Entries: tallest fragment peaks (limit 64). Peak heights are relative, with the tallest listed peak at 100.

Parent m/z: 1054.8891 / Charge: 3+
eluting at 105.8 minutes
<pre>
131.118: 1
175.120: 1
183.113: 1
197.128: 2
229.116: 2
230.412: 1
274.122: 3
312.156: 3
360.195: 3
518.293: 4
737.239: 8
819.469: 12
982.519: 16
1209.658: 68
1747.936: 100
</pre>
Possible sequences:
1. LC[Carbamidomethyl]EPVYLVEIQAPEQALGGIYSTLNTKR: 0.60
Ion assignments:
175.120: y1
819.469: y7
1209.658: y11
1747.936: y16
274.122: b2
197.128: int. PV
360.195: int. PVY

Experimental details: This one is from Chlamydomonas reinhardtii. Sample conditions: material: cells, membrane-enriched pellet; treatment: UV-B; time: 16 h; medium: High Salt Medium. Digestion was done with trypsin. Spectrometer: Q Exactive HF.